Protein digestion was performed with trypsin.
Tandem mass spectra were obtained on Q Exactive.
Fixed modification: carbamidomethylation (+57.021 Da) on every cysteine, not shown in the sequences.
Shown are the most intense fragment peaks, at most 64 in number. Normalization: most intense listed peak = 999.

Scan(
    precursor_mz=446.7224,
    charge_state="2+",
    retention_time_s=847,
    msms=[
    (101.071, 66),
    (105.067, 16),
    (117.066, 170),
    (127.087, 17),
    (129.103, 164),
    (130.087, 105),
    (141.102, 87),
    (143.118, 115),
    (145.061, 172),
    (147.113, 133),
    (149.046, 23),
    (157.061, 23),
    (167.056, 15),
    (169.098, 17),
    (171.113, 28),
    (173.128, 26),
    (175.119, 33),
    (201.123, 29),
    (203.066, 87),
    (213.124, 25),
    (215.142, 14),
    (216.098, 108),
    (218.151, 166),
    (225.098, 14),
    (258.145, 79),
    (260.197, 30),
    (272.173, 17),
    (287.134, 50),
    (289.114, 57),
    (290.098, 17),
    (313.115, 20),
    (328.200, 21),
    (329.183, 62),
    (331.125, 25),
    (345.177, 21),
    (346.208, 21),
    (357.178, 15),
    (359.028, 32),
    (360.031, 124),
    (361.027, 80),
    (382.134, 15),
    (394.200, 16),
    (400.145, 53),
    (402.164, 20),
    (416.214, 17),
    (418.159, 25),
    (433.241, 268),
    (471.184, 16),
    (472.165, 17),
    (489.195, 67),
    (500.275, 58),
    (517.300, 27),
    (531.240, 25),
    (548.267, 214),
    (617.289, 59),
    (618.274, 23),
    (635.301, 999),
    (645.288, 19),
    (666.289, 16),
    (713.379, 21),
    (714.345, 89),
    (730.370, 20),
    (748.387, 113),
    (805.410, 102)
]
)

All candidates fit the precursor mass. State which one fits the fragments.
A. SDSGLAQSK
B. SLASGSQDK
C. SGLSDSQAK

(C)
The number of matched b and y ions is 6 for A, 4 for B and 11 for C.

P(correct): 0.99
Annotation:
147.113 y1 +K
218.151 y2 +A
346.208 y3 +Q
433.241 y4 +S
548.267 y5 +D
635.301 y6 +S
748.387 y7 +L
805.410 y8 +G
145.061 b2 +SG
258.145 b3 +L
345.177 b4 +S
129.103 y1-H2O
130.087 y1-NH3
201.123 y2-NH3
328.200 y3-H2O
329.183 y3-NH3
416.214 y4-NH3
531.240 y5-NH3
617.289 y6-H2O
618.274 y6-NH3
730.370 y7-H2O
394.200 y8-H2O++
117.066 a2
143.118 int GL-CO
171.113 int GL
203.066 int SD
216.098 int SQ
287.134 int SQA
290.098 int SDS
313.115 int DSQ-H2O
331.125 int DSQ
402.164 int DSQA
418.159 int SDSQ
101.071 imm(Q)